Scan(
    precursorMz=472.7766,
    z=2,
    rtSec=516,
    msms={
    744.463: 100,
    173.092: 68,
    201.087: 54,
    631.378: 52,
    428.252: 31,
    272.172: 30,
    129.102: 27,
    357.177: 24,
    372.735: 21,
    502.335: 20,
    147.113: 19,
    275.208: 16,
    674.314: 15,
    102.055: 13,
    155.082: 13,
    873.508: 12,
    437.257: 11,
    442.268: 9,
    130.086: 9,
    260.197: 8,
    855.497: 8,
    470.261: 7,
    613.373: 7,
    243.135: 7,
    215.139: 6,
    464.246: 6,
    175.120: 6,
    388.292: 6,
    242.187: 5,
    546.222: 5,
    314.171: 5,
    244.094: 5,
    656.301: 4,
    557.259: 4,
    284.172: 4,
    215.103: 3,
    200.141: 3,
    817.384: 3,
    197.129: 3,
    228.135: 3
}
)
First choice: AEIENIKK
How sure: 0.75
Other possibilities: AELENIKK, probability 0.25
Precursor neutral mass: 943.539 Da
Peaks accounted for, taking the likeliest candidate:
immonium E 102.06
y1-H2O 129.10
y1-NH3 130.09
y1 147.11
a2 173.09
internal NI-CO 200.14
b2 201.09
internal EI-CO 215.14
internal NI 228.14
internal IK 242.19
internal EI 243.14
internal EN 244.09
y2 275.21
b3 314.17
internal IEN 357.18
y6^2 372.74
y3 388.29
y7-H2O^2 428.25
y7^2 437.26
internal IENI 470.26
y4 502.34
b5 557.26
y5-H2O 613.37
y5 631.38
y6 744.46
y7-H2O 855.50
y7 873.51

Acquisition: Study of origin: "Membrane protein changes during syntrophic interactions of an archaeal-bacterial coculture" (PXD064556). Organisms in this study: Nitratidesulfovibrio vulgaris str. Hildenborough and Methanococcus maripaludis S2. Sample conditions: treatment: monoculture; material: whole cells; medium: CCMA medium, anaerobic, 37 °C; time: stationary phase. The sample was digested using trypsin. The instrument was Orbitrap Exploris 480, and the fragmentation method was HCD.